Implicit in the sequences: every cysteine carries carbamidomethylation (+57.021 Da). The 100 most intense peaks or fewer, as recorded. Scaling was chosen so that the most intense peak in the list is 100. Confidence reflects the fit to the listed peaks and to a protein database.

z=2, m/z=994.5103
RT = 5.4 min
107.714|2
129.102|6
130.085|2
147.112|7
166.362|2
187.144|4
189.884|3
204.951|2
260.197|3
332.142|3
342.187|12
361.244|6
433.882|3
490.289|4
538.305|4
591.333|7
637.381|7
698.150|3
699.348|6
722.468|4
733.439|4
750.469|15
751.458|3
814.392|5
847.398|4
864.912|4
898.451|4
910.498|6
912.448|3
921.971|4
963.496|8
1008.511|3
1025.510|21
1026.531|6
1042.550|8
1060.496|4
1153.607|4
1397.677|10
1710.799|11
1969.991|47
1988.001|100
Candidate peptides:
  QGRPVVICDKEDTETIK (prob. 0.99)
Elemental formula: C83H142N24O30S | Calculated mass: 1987.0044 Da
Assigned peaks:
y1-H2O 129.10
y1-NH3 130.09
y1 147.11
y2 260.20
internal TET 332.14
b3 342.19
y3 361.24
y4 490.29
b5 538.31
y5 591.33
b6 637.38
b12++ 699.35
a7 722.47
b7-NH3 733.44
b7 750.47
b14++ 814.39
b15++ 864.91
b8 910.50
b16-H2O++ 912.45
y16-NH3++ 921.97
y8 963.50
b9-NH3 1008.51
b9 1025.51
y9-H2O 1060.50
b10 1153.61
b12 1397.68
b15-H2O 1710.80
precursor 1988.00

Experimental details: For digestion, trypsin was used. The peptides were measured on Orbitrap Fusion Lumos.